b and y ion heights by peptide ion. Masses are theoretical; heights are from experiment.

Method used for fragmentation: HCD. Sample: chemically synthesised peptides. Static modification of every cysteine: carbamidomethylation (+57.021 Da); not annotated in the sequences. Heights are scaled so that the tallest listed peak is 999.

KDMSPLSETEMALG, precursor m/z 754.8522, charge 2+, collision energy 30
• mz 189.12 abund 857 (y2)
• mz 244.13 abund 56 (b2)
• mz 260.16 abund 107 (y3)
• mz 375.17 abund 73 (b3)
• mz 391.20 abund 46 (y4)
• mz 462.20 abund 359 (b4)
• mz 495.23 abund 111 (b9^2)
• mz 559.25 abund 33 (b5)
• mz 559.76 abund 395 (b10^2)
• mz 621.29 abund 37 (y6)
• mz 625.28 abund 189 (b11^2)
• mz 660.79 abund 265 (b12^2)
• mz 672.34 abund 247 (b6)
• mz 759.37 abund 139 (b7)
• mz 888.41 abund 192 (b8)
• mz 989.46 abund 132 (b9)
• mz 1047.50 abund 29 (y10)
• mz 1118.50 abund 999 (b10)
• mz 1249.54 abund 279 (b11)
• mz 1320.58 abund 779 (b12)

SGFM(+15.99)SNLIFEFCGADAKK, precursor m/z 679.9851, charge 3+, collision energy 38
• mz 145.06 abund 97 (b2)
• mz 147.11 abund 600 (y1)
• mz 275.21 abund 443 (y2)
• mz 292.13 abund 847 (b3)
• mz 346.24 abund 753 (y3)
• mz 375.18 abund 84 (y7^2)
• mz 439.16 abund 393 (b4)
• mz 448.72 abund 171 (y8^2)
• mz 461.27 abund 358 (y4)
• mz 532.31 abund 238 (y5)
• mz 589.33 abund 999 (y6)
• mz 640.24 abund 213 (b6)
• mz 749.36 abund 995 (y7)
• mz 753.32 abund 753 (b7)
• mz 866.41 abund 166 (b8)
• mz 896.43 abund 919 (y8)
• mz 1025.47 abund 600 (y9)
• mz 1172.54 abund 782 (y10)
• mz 1285.62 abund 165 (y11)

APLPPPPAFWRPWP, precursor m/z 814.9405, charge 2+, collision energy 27
• mz 169.10 abund 86 (b2)
• mz 282.18 abund 51 (b3)
• mz 379.23 abund 59 (b4)
• mz 577.30 abund 260 (y9^2)
• mz 625.83 abund 198 (y10^2)
• mz 674.35 abund 999 (y11^2)
• mz 1056.54 abund 48 (y8)
• mz 1153.59 abund 107 (y9)
• mz 1250.65 abund 181 (y10)
• mz 1347.70 abund 149 (y11)
• mz 1460.78 abund 66 (y12)